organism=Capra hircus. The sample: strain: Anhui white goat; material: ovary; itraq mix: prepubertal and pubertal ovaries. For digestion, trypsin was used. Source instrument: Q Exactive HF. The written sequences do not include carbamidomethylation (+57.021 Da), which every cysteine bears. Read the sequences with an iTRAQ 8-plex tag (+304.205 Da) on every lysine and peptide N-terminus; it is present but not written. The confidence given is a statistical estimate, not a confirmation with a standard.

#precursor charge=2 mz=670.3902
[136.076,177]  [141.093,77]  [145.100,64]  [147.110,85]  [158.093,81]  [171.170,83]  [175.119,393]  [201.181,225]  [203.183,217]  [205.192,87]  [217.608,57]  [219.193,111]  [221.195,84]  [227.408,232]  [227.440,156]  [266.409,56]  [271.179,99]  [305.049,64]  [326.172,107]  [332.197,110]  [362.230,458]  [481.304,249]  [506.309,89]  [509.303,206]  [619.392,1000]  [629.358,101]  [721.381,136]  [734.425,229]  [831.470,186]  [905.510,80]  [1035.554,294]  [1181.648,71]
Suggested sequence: GFPN[Deamidated]LAFIR
Match confidence: almost certain, 99%
Mods: deamidation on N4; Formula: C57[13C]7H98N15[15N]O15; Calculated mass: 1338.7603 Da; Explained intensity: 66%; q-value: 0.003; From protein: Proline and arginine rich end leucine rich repeat protein (PRELP, A0A8C2R371); Protein positions: 305-313; Organism: Capra hircus; Measured neutral mass: 1338.766 Da; Residues whose order the peaks leave open: F7-I8
Ion assignments: 158.093 y1-NH3; 175.119 y1; 271.179 y2-NH3; 326.172 PN[Deamidated]L internal; 332.197 LAF internal; 362.230 b1; 481.304 a2; 506.309 y4; 509.303 b2; 619.392 y5; 721.381 b4; 734.425 y6; 831.470 y7; 905.510 b6; 1035.554 b7-NH3